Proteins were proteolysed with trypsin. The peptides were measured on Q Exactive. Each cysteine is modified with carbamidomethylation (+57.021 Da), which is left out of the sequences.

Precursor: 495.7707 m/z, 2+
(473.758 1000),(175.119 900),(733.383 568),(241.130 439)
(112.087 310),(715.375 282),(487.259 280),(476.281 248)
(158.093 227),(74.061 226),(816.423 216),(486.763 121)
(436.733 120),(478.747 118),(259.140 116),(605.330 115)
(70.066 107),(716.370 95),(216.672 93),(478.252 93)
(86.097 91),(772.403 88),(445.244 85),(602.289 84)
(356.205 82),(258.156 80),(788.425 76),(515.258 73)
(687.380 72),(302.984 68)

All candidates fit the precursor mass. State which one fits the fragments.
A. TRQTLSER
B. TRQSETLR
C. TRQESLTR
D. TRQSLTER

TRQESLTR, listed as C. How many b and y ions match? 8 for A, 7 for B, 10 for C and 7 for D.

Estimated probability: 0.99
Fragment annotation: 74.061 [a_1]; 86.097 [imm L/I]; 112.087 [imm R-17]; 158.093 [y_1-17]; 175.119 [y_1]; 241.130 [b_2-17]; 258.156 [b_2]; 259.140 [y_2-17]; 436.733 [y_7-17^2+]; 445.244 [y_7^2+]; 476.281 [y_4]; 486.763 [precursor-18^2+]; 487.259 [precursor-17^2+]; 515.258 [b_4]; 602.289 [b_5]; 605.330 [y_5]; 687.380 [a_6]; 715.375 [b_6]; 733.383 [y_6]; 788.425 [a_7]; 816.423 [b_7]